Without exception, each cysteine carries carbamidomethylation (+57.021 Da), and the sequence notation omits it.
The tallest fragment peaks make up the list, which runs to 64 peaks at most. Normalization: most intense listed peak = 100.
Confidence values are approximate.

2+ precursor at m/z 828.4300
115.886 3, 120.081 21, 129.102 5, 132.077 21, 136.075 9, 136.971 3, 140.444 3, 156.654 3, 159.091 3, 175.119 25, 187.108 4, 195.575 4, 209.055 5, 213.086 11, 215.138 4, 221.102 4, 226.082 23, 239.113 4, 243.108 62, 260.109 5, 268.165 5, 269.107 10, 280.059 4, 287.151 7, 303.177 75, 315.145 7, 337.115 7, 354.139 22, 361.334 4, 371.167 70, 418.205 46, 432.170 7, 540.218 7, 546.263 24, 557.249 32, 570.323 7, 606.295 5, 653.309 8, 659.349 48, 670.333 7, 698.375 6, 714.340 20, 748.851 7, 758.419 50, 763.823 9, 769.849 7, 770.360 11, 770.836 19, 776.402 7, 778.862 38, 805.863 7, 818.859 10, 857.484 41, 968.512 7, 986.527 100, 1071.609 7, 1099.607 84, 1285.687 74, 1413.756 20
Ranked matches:
#1 NQQWIEVVLQN(deam)GAR - confident, 99%
Calculated mass: 1654.8427 Da
Precursor mass error: +1.6 ppm
Matched intensity: 74%
Bonds covered: 11 of 13
Protein: Serine protease HTRA4 (HTRA4, P83105)
Protein positions: 222-235
Order not fixed by the main ion series: N1-Q2, G12-A13
Fragment assignments: y1 at 175.119, y3 at 303.177, y4 at 418.205, y5 at 546.263, y6 at 659.349, y7 at 758.419, y8 at 857.484, y9 at 986.527, y10 at 1099.607, y11 at 1285.687, y12 at 1413.756, b2 at 243.108, b3 at 371.167, b4 at 557.249, b5 at 670.333, y9-H2O at 968.512, y12-H2O²⁺ at 698.375, b2-NH3 at 226.082, b3-NH3 at 354.139, b4-NH3 at 540.218, b5-NH3 at 653.309, internal QW-CO at 287.151, internal QW at 315.145, Imm-W at 159.091

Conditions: Species: Homo sapiens. Cleaved with trypsin. Method used for fragmentation: HCD.